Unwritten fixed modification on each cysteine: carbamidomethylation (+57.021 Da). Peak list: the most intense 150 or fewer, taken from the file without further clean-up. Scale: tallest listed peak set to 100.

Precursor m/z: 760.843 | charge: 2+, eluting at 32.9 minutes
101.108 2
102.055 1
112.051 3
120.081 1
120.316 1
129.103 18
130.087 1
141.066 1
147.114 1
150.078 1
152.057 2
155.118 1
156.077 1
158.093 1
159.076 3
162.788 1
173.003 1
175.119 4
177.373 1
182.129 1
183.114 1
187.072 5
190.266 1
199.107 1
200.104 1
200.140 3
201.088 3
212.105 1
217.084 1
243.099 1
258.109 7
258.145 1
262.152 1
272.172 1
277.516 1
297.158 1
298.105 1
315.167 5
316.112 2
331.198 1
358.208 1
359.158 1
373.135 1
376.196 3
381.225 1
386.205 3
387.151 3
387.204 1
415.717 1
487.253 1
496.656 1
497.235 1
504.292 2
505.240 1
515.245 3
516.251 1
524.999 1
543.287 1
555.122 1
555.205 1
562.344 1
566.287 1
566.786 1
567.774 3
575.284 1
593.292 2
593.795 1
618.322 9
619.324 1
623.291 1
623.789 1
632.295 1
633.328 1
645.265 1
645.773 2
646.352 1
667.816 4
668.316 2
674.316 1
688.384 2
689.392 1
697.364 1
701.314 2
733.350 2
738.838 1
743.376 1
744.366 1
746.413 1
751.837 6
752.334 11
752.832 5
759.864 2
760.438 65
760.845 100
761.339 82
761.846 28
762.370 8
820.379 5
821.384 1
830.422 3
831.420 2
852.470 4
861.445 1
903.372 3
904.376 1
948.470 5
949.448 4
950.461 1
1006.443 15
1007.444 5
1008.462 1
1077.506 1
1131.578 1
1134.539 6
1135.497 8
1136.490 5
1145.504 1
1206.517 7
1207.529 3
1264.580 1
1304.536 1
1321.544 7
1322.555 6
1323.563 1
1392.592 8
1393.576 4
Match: KADAEGESDLENSR - 0.99
Modified residues: none
Calculated monoisotopic mass: 1519.6750 Da
Intensity explained: 66%
Cleavages seen: 12 of 13
Measured neutral mass: 1519.671 Da
Order not shown by the fragments: G6-E7
Annotation:
  101.108 a1
  102.055 imm(E)
  158.093 y1-NH3
  159.076 int(AD-CO)
  175.119 y1
  182.129 b2-H2O
  183.114 b2-NH3
  187.072 int(AD)
  200.140 b2
  201.088 int(AE)
  217.084 int(ES)
  258.109 int(ADA)
  262.152 y2
  297.158 b3-H2O
  298.105 int(DAE-H2O)
  315.167 b3
  316.112 int(DAE)
  358.208 a4
  373.135 int(DAEG)
  376.196 y3
  386.205 b4
  387.151 int(ADAE)
  387.204 b4 isotope
  487.253 a5
  497.235 b5-H2O
  505.240 y4
  515.245 b5
  516.251 b5 isotope
  618.322 y5
  619.324 y5 isotope
  701.314 b7
  733.350 y6
  751.837 prec-H2O++
  752.334 prec-NH3++
  752.832 prec-NH3++ isotope
  760.845 prec++
  761.339 prec++ isotope
  761.846 prec++ 2nd isotope
  820.379 y7
  821.384 y7 isotope
  903.372 b9
  904.376 b9 isotope
  1006.443 y9
  1007.444 y9 isotope
  1135.497 y10
  1145.504 b11
  1206.517 y11
  1207.529 y11 isotope
  1304.536 y12-NH3
  1321.544 y12
  1322.555 y12 isotope
  1323.563 y12 2nd isotope
  1392.592 y13

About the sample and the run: This one is from Homo sapiens. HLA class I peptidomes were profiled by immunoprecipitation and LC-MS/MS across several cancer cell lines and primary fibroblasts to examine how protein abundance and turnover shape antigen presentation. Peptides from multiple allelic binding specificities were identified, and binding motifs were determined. Fragmentation by HCD.